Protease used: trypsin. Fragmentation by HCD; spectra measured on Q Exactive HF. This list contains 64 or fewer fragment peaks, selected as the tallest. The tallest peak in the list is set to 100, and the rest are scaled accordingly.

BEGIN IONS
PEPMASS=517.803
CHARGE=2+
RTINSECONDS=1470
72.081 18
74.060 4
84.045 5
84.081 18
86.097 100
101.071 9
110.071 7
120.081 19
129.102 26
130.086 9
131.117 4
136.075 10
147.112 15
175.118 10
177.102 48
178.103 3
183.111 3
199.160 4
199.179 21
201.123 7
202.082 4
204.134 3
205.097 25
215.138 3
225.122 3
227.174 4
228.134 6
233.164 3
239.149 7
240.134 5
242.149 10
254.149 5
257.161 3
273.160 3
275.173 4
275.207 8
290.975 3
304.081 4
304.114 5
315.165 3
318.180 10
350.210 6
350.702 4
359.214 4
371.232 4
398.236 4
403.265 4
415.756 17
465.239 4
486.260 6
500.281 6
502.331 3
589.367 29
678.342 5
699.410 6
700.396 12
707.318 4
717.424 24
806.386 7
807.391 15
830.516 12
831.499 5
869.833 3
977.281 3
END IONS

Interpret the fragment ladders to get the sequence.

With m/z 517.803 and charge 2+, the precursor has a neutral mass of 1033.591 Da.

Beginning at water plus a proton (19.018), read the y ions from the C-terminus:
y1 147.112: +128.094 = K
y2 275.207: +128.095 = K
y3 403.265: +128.058 = Q
y4 502.331: +99.066 = V
y5 589.367: +87.036 = S
y6 717.424: +128.057 = Q
Whole peptide (MH+) minus the last y ion: 317.17 = an unassigned stretch

Reading the b ions from the N-terminus, with a proton (1.007) as the start:
b2 205.097: +204.090 = maybe F + G; order not shown
b3 318.180: +113.083 = L/I

Putting the steps together: [204.090 Da]LQSVQKK. This is not a full sequence. Read L as L or I.

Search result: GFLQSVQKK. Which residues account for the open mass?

204.090 = GF (calculated 204.090)
Calculated mass 1033.592 Da; observed 1033.591 Da.

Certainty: near certain, 99%
Peaks accounted for:
147.112 → y1
275.207 → y2
403.265 → y3
502.331 → y4
589.367 → y5
717.424 → y6
359.214 → y6^2+
415.756 → y7^2+
205.097 → b2
318.180 → b3
129.102 → y1-18
130.086 → y1-17
699.410 → y6-18
700.396 → y6-17
350.210 → y6-18^2+
350.702 → y6-17^2+
177.102 → a2
228.134 → int. VQ
242.149 → int. LQ
257.161 → int. QK
315.165 → int. QSV
72.081 → imm V
84.045 → imm Q-17
84.081 → imm K-17
86.097 → imm L/I
101.071 → imm Q
120.081 → imm F
178.103 → a2 iso1